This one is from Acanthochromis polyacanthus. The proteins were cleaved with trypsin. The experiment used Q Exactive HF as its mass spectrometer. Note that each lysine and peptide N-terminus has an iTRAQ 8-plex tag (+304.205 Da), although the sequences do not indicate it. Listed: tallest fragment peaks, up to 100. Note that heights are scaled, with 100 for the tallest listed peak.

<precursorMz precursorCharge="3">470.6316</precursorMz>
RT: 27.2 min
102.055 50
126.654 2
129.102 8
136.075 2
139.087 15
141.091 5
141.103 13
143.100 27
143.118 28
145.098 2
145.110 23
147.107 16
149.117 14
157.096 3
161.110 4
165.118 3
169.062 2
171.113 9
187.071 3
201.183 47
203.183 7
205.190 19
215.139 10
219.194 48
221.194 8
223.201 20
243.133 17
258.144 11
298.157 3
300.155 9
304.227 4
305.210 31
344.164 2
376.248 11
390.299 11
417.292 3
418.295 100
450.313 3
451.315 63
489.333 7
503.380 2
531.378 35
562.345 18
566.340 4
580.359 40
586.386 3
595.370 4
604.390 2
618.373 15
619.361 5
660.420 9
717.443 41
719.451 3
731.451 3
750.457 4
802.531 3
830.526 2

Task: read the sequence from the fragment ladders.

The precursor ion at m/z 470.6316 carries charge 3+, so its neutral mass is 1408.873 Da.

From the C-terminus, the y series, with water plus one proton (19.018) as its origin:
y1 451.315: +432.297 = K(+304.21)
y2 580.359: +129.044 = E
y4 750.457: +170.098 = a gap that may be A + V, or G + L/I (this step gives no order)
Difference between MH+ and the last y ion: 659.42 = an open gap

b series, reading in from the N-terminus, initial value a proton (1.007):
b1 418.295: +417.288 = L/I with the terminal +304.21
b2 531.378: +113.083 = L/I
b3 660.420: +129.042 = E
b4 717.443: +57.023 = G
b5 830.526: +113.083 = L/I
The whole peptide (MH+ - H2O) lies 561.34 above the last b ion, matching a gap that may be E + K(+304.21) (this step gives no order)

The matching peptide is ILEGLEK; 1408.875 Da is its calculated mass. Caveat: nothing in these steps tells L from I.

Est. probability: 0.90
Not ruled out: LLEGLEK (0.05)
Assignments under the best match: y1 (451.32), y2 (580.36), y4 (750.46), b1 (418.30), b2 (531.38), b3 (660.42), b4 (717.44), b5 (830.53), y2-H2O (562.35), a1 (390.30), a2 (503.38), a5 (802.53), int. LEG (300.16), imm(E) (102.06), whole tag (305.21)